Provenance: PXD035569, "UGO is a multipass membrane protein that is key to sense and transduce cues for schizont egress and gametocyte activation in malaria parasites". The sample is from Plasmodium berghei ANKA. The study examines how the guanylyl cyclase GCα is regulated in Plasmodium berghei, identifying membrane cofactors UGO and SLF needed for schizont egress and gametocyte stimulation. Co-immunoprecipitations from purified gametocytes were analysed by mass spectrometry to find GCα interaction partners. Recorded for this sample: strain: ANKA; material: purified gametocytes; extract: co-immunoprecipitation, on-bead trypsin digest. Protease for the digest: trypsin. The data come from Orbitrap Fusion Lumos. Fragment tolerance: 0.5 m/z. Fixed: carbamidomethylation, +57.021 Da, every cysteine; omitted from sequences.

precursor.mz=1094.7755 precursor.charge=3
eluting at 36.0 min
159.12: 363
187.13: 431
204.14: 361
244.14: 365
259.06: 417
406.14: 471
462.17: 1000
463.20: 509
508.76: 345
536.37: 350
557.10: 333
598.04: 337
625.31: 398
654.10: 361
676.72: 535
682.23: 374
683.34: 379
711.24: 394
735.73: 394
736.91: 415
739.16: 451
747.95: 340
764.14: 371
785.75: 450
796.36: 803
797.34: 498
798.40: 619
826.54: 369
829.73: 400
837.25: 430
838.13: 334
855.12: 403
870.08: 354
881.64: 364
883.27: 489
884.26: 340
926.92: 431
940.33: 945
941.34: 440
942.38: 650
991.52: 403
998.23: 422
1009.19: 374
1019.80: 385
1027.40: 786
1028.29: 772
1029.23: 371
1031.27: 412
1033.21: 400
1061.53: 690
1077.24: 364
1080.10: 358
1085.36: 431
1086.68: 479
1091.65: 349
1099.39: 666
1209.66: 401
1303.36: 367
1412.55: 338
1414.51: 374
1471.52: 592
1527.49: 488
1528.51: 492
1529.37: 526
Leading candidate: not identified